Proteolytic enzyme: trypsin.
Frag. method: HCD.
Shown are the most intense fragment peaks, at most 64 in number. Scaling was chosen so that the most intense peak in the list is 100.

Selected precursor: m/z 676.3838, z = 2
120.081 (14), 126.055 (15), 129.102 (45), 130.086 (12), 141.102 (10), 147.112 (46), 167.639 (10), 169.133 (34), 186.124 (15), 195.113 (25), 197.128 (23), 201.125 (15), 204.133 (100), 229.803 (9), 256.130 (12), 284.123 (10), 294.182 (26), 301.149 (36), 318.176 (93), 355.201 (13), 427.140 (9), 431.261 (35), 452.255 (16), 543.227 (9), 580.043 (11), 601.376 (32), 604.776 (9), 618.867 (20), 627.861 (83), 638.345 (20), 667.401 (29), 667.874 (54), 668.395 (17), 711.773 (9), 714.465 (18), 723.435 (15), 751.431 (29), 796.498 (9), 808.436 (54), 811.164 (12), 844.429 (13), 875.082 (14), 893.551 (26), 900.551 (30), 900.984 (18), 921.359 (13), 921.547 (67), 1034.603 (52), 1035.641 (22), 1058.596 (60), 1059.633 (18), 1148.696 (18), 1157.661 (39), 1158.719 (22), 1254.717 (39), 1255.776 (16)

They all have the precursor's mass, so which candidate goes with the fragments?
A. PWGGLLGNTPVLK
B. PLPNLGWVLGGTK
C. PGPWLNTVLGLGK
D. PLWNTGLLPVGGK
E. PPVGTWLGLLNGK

E: PPVGTWLGLLNGK.

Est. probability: 99%
Fragment annotation:
y(1)+	147.112
y(2)+	204.133
y(3)+	318.176
y(4)+	431.261
y(6)+	601.376
y(10)+	1058.596
y(11)+	1157.661
y(12)+	1254.717
y(12)++	627.861
b(2)+	195.113
b(3)+	294.182
b(5)+	452.255
b(8)+	808.436
b(10)+	1034.603
y(1)-H2O+	129.102
y(1)-NH3+	130.086
y(2)-H2O+	186.124
y(3)-NH3+	301.149
y(12)-H2O++	618.867
parent-NH3++	667.874
int(PV-CO)	169.133
int(PV)	197.128